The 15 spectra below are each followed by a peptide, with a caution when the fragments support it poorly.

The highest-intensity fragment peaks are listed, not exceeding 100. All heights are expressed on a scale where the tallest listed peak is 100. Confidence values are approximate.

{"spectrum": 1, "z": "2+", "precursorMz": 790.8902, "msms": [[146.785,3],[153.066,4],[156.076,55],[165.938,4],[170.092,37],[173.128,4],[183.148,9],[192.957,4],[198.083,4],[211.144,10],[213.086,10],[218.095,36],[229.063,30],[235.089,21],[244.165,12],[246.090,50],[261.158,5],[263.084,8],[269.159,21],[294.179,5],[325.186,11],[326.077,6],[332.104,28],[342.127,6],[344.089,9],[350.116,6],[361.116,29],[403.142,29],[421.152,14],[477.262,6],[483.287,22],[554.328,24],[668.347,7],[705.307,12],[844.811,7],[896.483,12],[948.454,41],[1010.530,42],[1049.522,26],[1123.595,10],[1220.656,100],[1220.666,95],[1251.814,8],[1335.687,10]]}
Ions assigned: 156.076: y1; 1220.666: y11; 1335.687: y12; 668.347: y12^2; 246.090: b3; 361.116: b4; 218.095: a3
Best hit: CAADVKAPLEVAQEH 60%

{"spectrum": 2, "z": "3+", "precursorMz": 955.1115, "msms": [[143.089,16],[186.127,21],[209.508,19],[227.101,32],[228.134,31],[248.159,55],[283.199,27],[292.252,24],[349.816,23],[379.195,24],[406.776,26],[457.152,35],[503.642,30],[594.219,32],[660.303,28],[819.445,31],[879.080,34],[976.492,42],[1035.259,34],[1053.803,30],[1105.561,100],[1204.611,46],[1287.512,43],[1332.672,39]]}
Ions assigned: 248.159: y2; 379.195: y3; 976.492: y8; 1105.561: y9; 1204.611: y10; 1332.672: y11; 594.219: b10-H2O^2
Best hit: EESDYHDLESVVQQVEQNLELMTK 60%

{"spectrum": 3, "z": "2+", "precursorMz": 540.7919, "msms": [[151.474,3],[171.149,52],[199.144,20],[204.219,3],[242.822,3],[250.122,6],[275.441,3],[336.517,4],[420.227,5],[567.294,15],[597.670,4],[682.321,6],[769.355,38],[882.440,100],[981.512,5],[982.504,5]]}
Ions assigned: 250.122: y2; 420.227: y4; 567.294: y5; 682.321: y6; 769.355: y7; 882.440: y8; 981.512: y9; 199.144: b2; 171.149: a2
Best hit: VVLSDFGLCK 99%
Mods: none; Calculated monoisotopic mass: 1079.5685 Da; Share of listed intensity explained: 91%; Protein: Serine/threonine-protein kinase/endoribonuclease IRE2 (ERN2, Q76MJ5)

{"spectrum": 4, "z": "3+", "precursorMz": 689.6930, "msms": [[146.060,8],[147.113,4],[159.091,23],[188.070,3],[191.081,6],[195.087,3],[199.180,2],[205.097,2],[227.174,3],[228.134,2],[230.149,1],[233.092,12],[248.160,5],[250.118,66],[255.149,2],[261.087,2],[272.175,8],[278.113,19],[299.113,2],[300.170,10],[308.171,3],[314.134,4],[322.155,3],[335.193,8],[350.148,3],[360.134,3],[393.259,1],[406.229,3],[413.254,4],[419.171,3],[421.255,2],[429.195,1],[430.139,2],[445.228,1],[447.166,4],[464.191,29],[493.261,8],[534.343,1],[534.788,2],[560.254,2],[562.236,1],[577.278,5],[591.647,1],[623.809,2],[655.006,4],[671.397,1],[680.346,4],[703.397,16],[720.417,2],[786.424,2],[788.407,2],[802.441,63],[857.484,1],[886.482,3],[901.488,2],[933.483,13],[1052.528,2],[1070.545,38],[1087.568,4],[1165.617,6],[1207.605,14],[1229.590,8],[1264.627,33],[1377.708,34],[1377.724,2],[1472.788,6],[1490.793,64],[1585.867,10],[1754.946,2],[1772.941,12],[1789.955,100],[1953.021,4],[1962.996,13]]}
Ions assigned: 147.113: y1; 248.160: y2; 335.193: y3; 406.229: y4; 493.261: y5; 703.397: y7; 933.483: y9; 1070.545: y10; 1207.605: y11; 1264.627: y12; 1377.708: y13; 1490.793: y14; 802.441: y15^2; 1789.955: y16; 1953.021: y17; 278.113: b2; 464.191: b3; 577.278: b4; 230.149: y2-H2O; 1052.528: y10-H2O; 680.346: y13-H2O^2; 1472.788: y14-H2O; 1585.867: y15-H2O; 1772.941: y16-NH3; 886.482: y16-H2O^2; 261.087: b2-NH3; 447.166: b3-NH3; 560.254: b4-NH3; 786.424: b6-NH3; 250.118: a2; 195.087: int. GH; 199.180: int. LL-CO; 227.174: int. LL; 272.175: int. WL-CO; 300.170: int. WL; 308.171: int. IGH; 322.155: int. YW-CO; 350.148: int. YW; 413.254: int. WLL; 421.255: int. LIGH; 445.228: int. IGHH; 159.091: immonium W
Best hit: NYWLLIGHHETPLSASTK 99%
Mods: none; Calculated monoisotopic mass: 2066.0585 Da; Share of listed intensity explained: 86%; Protein: Serine/threonine-protein kinase/endoribonuclease IRE1 (ERN1, O75460)

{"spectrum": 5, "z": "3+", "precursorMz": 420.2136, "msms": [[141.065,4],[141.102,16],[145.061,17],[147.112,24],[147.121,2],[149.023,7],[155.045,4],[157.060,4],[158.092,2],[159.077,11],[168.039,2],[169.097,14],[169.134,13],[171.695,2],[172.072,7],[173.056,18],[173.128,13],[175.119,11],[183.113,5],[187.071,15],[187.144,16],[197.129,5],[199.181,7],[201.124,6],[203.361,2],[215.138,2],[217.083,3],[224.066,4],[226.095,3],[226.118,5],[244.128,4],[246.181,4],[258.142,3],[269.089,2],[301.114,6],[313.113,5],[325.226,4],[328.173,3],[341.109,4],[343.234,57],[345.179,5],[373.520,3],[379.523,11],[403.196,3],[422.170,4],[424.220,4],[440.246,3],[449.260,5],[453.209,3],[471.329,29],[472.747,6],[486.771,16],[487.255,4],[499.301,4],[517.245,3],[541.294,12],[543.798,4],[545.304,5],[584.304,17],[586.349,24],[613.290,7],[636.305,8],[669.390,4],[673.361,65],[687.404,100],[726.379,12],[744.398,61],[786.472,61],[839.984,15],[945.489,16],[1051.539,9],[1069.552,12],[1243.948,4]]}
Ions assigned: 147.112: y1; 246.181: y2; 343.234: y3; 471.329: y4; 687.404: y6; 786.472: y7; 486.771: y9^2; 543.798: y10^2; 173.056: b2; 325.226: y3-H2O; 669.390: y6-H2O; 449.260: y8-H2O^2; 1069.552: y10-NH3; 155.045: b2-H2O; 269.089: b3-H2O; 145.061: a2; 159.077: int. GE-CO; 169.134: int. PV-CO; 172.072: int. GN; 173.128: int. VT-CO; 183.113: int. VT-H2O; 187.071: int. GE; 197.129: int. PV; 201.124: int. VT; 217.083: int. TD; 244.128: int. DK; 301.114: int. NGE; 345.179: int. TDK
Best hit: DGNGEVTDKPVK 99%
Mods: none; Calculated monoisotopic mass: 1257.6201 Da; Share of listed intensity explained: 52%; Protein: Desmoglein-2 (DSG2, Q14126)

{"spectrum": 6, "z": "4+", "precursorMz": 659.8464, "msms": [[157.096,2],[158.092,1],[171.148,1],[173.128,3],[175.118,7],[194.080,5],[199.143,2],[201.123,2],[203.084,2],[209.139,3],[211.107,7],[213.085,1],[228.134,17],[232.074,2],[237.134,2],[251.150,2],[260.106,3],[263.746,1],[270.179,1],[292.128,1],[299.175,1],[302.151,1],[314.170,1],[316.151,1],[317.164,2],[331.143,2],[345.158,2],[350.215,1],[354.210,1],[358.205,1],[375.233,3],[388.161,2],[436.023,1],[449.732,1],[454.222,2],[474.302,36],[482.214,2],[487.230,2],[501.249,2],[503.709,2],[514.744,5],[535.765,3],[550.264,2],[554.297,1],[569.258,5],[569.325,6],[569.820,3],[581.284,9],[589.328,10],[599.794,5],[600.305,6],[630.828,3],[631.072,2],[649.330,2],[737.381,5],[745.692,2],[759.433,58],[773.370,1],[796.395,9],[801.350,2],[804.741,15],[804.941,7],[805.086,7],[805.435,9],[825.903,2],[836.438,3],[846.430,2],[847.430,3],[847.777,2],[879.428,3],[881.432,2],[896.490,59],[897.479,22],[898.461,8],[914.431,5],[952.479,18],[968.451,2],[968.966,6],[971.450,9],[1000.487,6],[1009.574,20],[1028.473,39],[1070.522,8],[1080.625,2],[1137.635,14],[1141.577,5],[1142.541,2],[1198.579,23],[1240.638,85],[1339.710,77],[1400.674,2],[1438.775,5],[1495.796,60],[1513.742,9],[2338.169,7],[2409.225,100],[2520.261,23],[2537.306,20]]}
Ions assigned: 175.118: y1; 375.233: y3; 474.302: y4; 589.328: y5; 759.433: y7; 896.490: y8; 1009.574: y9; 1080.625: y10; 1137.635: y11; 569.325: y11^2; 1240.638: y12; 1339.710: y13; 1438.775: y14; 1495.796: y15; 804.941: y16^2; 2338.169: y22; 2409.225: y23; 2537.306: y24; 846.430: y24^3; 228.134: b2; 299.175: b3; 796.395: b7; 1028.473: b9; 514.744: b9^2; 1141.577: b10; 1198.579: b11; 599.794: b11^2; 649.330: b12^2; 158.092: y1-NH3; 358.205: y3-NH3; 2520.261: y24-NH3; 211.107: b2-NH3; 879.428: b8-H2O; 1000.487: a9; 157.096: int. GV; 171.148: int. VV-CO; 173.128: int. SL-CO; 199.143: int. VV; 201.123: int. SL; 203.084: int. VC; 209.139: int. HV-CO; 213.085: int. PD; 232.074: int. CGA; 237.134: int. HV; 251.150: int. LH; 260.106: int. VCG; 270.179: int. LGV; 302.151: int. MLG; 331.143: int. VCGA; 345.158: int. CGAL; 350.215: int. LHV; 805.435: y16^2 iso1
Best hit: VQAERPDTMLGVVCGALHVADVSLR 99%
Mods: none; Calculated monoisotopic mass: 2635.3574 Da; Share of listed intensity explained: 80%; Protein: Acetyl-CoA carboxylase 1 (ACACA, Q13085)

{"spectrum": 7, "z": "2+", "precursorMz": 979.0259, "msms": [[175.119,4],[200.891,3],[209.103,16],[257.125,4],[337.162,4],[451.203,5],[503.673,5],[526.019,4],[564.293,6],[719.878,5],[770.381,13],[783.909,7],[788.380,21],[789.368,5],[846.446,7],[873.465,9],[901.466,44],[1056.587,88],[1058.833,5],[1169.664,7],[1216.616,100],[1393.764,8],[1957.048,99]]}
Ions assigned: 846.446: y7; 1056.587: y9; 1169.664: y10; 1393.764: y12; 209.103: b2; 337.162: b3; 451.203: b4; 564.293: b5; 788.380: b7; 901.466: b8; 719.878: b13^2; 783.909: b14^2; 873.465: a8; 1957.048: prec; 257.125: int. QQ
Best hit: AHQNLSHIPLAQQQLMK 99%
Mods: none; Calculated monoisotopic mass: 1956.0363 Da; Share of listed intensity explained: 70%; Protein: Isoform 2 of Ribonucleoprotein PTB-binding 2 (RAVER2, Q9HCJ3-2)

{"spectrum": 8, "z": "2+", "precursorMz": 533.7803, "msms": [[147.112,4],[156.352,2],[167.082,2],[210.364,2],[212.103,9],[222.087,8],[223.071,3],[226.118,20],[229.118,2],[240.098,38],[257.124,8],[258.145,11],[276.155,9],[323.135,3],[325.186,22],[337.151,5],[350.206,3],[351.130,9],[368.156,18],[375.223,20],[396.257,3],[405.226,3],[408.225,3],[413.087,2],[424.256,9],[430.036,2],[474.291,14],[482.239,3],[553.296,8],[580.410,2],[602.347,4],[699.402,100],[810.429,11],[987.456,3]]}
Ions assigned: 147.112: y1; 276.155: y2; 375.223: y3; 474.291: y4; 602.347: y5; 699.402: y6; 350.206: y6^2; 240.098: b2; 368.156: b3; 258.145: y2-H2O; 810.429: y7-NH3; 405.226: y7-H2O^2; 222.087: b2-H2O; 223.071: b2-NH3; 351.130: b3-NH3; 212.103: a2; 226.118: int. QP; 229.118: int. VE; 257.124: int. QQ; 325.186: int. PQV; 424.256: int. PQVV; 553.296: int. PQVVE
Best hit: [Gln->pyro-Glu]-QQQPQVVEK 99%
Mods: cyclisation to pyroglutamate on the N-terminus; Calculated monoisotopic mass: 1065.5455 Da; Share of listed intensity explained: 92%; Protein: Serine/threonine-protein kinase/endoribonuclease IRE2 (ERN2, Q76MJ5)

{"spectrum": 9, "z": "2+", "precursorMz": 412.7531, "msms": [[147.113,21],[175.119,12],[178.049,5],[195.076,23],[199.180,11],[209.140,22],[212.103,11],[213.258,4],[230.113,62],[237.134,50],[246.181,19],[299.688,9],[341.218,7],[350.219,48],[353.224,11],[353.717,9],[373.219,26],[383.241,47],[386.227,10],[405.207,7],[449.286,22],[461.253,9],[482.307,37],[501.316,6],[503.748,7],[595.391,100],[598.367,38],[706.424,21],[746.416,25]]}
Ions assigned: 147.113: y1; 246.181: y2; 383.241: y3; 482.307: y4; 595.391: y5; 230.113: b2; 706.424: y6-NH3; 353.717: y6-NH3^2; 212.103: b2-H2O; 209.140: int. VH-CO; 237.134: int. VH; 341.218: int. QIV; 350.219: int. IVH; 449.286: int. IVHV
Best hit: TQIVHVK 98%
Mods: none; Calculated monoisotopic mass: 823.4916 Da; Share of listed intensity explained: 70%; Protein: Protein sel-1 homolog 3 (SEL1L3, Q68CR1)

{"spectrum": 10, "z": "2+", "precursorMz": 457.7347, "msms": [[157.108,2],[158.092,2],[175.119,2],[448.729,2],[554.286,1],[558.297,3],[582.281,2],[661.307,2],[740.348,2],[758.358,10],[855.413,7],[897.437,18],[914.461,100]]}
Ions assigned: 175.119: y1; 558.297: y6; 661.307: y7; 758.358: y8; 582.281: b6; 740.348: b8; 157.108: y1-H2O; 158.092: y1-NH3; 554.286: a6; 448.729: prec-H2O^2; 914.461: prec
Best hit: RPCPGATGR 99%
Mods: none; Calculated monoisotopic mass: 913.4552 Da; Share of listed intensity explained: 84%; Protein: Serine/threonine-protein kinase/endoribonuclease IRE2 (ERN2, Q76MJ5)

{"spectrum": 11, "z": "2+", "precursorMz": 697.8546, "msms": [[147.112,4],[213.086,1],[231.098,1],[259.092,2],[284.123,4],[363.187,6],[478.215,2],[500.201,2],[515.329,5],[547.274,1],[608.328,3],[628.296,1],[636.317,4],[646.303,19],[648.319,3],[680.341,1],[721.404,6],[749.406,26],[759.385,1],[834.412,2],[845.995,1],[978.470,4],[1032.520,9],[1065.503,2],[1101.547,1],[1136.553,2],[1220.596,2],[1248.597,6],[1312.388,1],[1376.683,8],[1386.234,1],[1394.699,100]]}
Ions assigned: 147.112: y1; 363.187: y3; 478.215: y4; 646.303: y6; 759.385: y7; 1101.547: y10; 636.317: b5; 749.406: b6; 1032.520: b9; 1248.597: b11; 628.296: y6-H2O; 608.328: a5; 721.404: a6; 1220.596: a11; 1394.699: prec; 284.123: int. PAD; 500.201: int. PADSE
Best hit: HRENVIPADSEK 99%
Mods: none; Calculated monoisotopic mass: 1393.6950 Da; Share of listed intensity explained: 84%; Protein: Serine/threonine-protein kinase/endoribonuclease IRE1 (ERN1, O75460)

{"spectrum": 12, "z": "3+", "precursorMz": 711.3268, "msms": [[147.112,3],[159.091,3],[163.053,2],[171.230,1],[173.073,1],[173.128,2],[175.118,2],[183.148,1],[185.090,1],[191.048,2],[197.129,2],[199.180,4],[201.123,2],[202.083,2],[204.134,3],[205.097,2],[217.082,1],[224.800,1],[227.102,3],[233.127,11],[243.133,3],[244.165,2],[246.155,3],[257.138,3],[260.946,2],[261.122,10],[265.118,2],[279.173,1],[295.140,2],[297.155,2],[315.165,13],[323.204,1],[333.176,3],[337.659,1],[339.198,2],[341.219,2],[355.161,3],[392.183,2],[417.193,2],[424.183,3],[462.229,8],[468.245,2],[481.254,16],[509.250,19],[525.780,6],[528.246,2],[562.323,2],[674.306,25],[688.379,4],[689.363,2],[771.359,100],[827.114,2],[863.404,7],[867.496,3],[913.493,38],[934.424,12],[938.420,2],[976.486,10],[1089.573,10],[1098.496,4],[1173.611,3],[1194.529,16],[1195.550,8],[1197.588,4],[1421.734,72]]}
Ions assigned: 175.118: y1; 246.155: y2; 462.229: y4; 674.306: y6; 337.659: y6^2; 771.359: y7; 934.424: y8; 1194.529: y10; 191.048: b2; 938.420: b9; 163.053: a2; 417.193: int. SESL; 424.183: int. PYY
Best hit: SCASESLFLPYYPPDSEAR 90%
Mods: none; Calculated monoisotopic mass: 2130.9568 Da; Share of listed intensity explained: 36%; Protein: Serine/threonine-protein kinase/endoribonuclease IRE2 (ERN2, Q76MJ5)

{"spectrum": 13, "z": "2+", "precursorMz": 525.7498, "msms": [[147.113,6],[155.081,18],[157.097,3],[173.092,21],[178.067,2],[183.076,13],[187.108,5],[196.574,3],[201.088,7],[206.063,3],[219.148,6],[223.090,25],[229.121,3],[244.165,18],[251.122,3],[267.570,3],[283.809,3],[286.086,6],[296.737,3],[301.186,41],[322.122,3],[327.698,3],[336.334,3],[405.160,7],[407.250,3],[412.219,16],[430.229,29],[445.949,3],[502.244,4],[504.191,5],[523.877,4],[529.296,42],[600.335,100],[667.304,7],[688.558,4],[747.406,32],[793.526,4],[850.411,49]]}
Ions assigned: 147.113: y1; 244.165: y2; 301.186: y3; 430.229: y4; 529.296: y5; 600.335: y6; 747.406: y7; 850.411: y8; 201.088: b2; 412.219: y4-H2O; 183.076: b2-H2O; 286.086: b3-H2O; 504.191: b5-H2O; 173.092: a2; 155.081: int. GP; 322.122: int. ACF
Best hit: EACFAVEGPK 99%
Mods: none; Calculated monoisotopic mass: 1049.4852 Da; Share of listed intensity explained: 79%; Protein: Albumin (ALB, P02769)

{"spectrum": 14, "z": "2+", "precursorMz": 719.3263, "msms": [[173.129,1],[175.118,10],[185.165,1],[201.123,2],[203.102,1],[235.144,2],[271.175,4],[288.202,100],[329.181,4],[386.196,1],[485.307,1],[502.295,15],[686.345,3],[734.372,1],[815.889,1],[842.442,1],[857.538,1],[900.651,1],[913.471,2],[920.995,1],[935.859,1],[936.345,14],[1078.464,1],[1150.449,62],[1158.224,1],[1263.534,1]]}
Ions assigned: 175.118: y1; 288.202: y2; 1150.449: b11; 1263.534: b12; 271.175: y2-NH3; 173.129: int. SL-CO; 201.123: int. SL
Best hit: EDSESDGSQKSLR 35%

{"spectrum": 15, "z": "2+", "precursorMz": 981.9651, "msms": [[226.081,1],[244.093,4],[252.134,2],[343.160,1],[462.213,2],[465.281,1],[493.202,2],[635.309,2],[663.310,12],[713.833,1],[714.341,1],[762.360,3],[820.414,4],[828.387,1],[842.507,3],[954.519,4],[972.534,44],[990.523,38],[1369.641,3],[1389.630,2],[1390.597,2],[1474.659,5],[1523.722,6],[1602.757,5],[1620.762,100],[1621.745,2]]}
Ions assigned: 462.213: y4; 828.387: y7; 1369.641: y12; 713.833: y13^2; 1523.722: y14; 762.360: y14^2; 1620.762: y15; 244.093: b2; 343.160: b3; 1602.757: y15-H2O; 226.081: b2-H2O; 252.134: int. PPG
Best hit: ENVPPGPEVCITHQEGEK 90%
Mods: none; Calculated monoisotopic mass: 1961.9153 Da; Share of listed intensity explained: 51%; Protein: LIM domain and actin-binding protein 1 (LIMA1, Q9UHB6)

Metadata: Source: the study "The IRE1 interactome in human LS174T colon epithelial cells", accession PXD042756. Sample organism: Homo sapiens. Affinity purification mass spectrometry in LS174T colon epithelial cells compared interaction partners of FLAG-tagged IRE1beta and IRE1alpha against empty-vector control cells. Transgene expression was induced with doxycycline, with three pulldown repeats per condition. Enzyme: trypsin. These spectra were measured on Q Exactive. Fragments with a clear isotope pattern were recalculated as singly charged ions.